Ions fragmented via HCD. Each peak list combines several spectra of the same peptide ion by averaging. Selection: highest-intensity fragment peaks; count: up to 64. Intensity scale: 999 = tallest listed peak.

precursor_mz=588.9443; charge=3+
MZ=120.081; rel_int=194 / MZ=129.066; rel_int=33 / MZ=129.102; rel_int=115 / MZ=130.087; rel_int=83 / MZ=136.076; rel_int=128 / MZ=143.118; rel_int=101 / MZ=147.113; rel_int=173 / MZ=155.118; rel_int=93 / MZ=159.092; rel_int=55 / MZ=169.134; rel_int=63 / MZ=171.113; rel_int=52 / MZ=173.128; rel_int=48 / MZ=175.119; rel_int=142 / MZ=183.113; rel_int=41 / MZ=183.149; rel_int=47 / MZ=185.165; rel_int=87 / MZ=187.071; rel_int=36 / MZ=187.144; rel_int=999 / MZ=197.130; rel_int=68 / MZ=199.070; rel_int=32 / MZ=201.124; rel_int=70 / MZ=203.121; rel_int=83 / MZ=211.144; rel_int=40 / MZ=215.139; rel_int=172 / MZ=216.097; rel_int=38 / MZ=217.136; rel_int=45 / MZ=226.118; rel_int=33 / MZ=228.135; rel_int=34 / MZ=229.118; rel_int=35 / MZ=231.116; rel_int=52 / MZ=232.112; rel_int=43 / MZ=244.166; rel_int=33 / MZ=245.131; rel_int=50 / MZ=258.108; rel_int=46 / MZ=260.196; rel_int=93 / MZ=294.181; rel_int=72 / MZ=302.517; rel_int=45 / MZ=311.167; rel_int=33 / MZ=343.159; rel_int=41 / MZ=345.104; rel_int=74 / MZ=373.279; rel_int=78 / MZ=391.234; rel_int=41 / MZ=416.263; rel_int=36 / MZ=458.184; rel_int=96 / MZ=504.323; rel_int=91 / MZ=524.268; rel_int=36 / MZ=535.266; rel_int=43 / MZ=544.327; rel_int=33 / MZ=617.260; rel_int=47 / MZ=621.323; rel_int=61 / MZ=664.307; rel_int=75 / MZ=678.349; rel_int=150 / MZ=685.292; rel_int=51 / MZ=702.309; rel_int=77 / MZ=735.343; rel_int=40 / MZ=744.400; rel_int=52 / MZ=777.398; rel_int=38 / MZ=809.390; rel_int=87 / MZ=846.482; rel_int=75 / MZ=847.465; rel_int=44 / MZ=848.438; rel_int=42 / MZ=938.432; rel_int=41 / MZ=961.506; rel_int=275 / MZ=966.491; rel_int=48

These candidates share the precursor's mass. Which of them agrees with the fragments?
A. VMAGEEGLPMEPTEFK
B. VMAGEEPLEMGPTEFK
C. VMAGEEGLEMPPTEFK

B, namely VMAGEEPLEMGPTEFK. Matched b and y ions: 7 for A, 10 for B and 7 for C.

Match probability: 99%
Assigned peaks: 120.08 (Imm-F) | 129.10 (y1-H2O) | 130.09 (y1-NH3) | 147.11 (y1) | 203.12 (a2) | 231.12 (b2) | 258.11 (internal AGE) | 294.18 (y2) | 311.17 (y5++) | 524.27 (y4) | 617.26 (b6) | 621.32 (y5) | 678.35 (y6) | 809.39 (y7) | 938.43 (y8)